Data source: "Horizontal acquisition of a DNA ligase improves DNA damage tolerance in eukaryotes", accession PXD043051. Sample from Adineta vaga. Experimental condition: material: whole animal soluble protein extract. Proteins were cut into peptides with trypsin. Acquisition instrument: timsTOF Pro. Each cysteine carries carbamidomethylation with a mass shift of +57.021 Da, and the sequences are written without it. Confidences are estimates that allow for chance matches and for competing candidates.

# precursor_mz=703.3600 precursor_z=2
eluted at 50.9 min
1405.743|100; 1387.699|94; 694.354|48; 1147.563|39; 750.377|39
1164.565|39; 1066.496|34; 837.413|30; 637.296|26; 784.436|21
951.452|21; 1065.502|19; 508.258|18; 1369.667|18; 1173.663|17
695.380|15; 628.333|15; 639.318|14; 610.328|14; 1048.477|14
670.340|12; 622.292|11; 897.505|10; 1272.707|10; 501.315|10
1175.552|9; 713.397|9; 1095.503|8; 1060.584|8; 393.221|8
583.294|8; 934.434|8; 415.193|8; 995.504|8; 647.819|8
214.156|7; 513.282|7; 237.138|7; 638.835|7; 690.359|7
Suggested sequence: QLVNNSLEDFAR (confidence 99%)
Monoisotopic mass: 1404.6997 Da; Error: +4.1 ppm; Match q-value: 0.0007; Measured neutral mass: 1404.705 Da; Residues the ladder does not order: F10-R12
Peak labels:
393.22,y3
508.26,y4
637.30,y5
750.38,y6
837.41,y7
951.45,y8
1065.50,y9
1164.57,y10
639.32,y11++
934.43,y8-NH3
1048.48,y9-NH3
214.16,a2
694.35,p-H2O++
415.19,VNNS internal